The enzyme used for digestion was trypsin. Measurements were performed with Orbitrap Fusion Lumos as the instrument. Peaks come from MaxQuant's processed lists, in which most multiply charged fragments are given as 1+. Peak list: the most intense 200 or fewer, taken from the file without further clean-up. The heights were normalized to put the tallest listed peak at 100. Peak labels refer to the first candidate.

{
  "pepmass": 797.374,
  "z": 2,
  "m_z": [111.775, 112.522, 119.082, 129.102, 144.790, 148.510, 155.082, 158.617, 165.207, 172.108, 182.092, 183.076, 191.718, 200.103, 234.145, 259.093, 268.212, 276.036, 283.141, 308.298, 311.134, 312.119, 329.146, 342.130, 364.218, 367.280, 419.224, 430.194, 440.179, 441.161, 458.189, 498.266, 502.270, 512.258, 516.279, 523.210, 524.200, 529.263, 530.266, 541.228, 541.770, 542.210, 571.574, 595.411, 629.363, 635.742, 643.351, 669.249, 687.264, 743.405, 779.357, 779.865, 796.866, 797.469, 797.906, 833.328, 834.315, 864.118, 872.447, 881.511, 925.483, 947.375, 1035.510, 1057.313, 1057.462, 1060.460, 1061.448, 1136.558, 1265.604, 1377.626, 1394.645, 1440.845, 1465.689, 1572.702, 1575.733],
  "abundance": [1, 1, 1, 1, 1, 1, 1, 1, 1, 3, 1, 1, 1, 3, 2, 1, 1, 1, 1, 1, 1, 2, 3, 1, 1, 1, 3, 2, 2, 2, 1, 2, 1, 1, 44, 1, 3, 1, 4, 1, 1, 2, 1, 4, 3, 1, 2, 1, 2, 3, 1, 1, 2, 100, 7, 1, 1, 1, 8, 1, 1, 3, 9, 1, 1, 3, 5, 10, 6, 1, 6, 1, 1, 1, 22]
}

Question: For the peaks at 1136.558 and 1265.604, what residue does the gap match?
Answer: Gap of 129.046 observed, consistent with residue mass 129.043 for glutamate (E).

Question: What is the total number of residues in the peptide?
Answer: Peptide length = 14 residues.

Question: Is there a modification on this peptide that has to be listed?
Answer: No modifications to list.

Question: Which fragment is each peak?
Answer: 129.102 (y1-H2O) | 155.082 (internal PG) | 172.108 (a2) | 182.092 (b2-H2O) | 183.076 (b2-NH3) | 200.103 (b2) | 234.145 (y2) | 259.093 (internal EE) | 283.141 (internal PGQ) | 311.134 (b3-H2O) | 312.119 (b3-NH3) | 329.146 (b3) | 419.224 (y4) | 430.194 (a4) | 440.179 (b4-H2O) | 441.161 (b4-NH3) | 458.189 (b4) | 498.266 (y5-H2O) | 516.279 (y5) | 541.228 (b5-H2O) | 542.210 (b5-NH3) | 629.363 (y6) | 743.405 (y7) | 833.328 (b7-H2O) | 834.315 (b7-NH3) | 872.447 (y8) | 947.375 (b8-H2O) | 1035.510 (y9) | 1060.460 (b9-H2O) | 1061.448 (b9-NH3) | 1136.558 (y10) | 1265.604 (y11) | 1377.626 (y12-NH3) | 1394.645 (y12) | 1465.689 (y13)

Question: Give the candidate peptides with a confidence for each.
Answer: QAEETYENIPGQSK, probability 0.99

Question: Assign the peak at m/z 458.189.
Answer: The signal at m/z 458.189 is annotated b4: the first 4 residues (QAEE), charge 1+.

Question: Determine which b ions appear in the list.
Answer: b2, b3 and b4.

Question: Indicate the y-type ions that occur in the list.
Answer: y2, y4, y5, y6, y7, y8, y9, y10, y11, y12 and y13.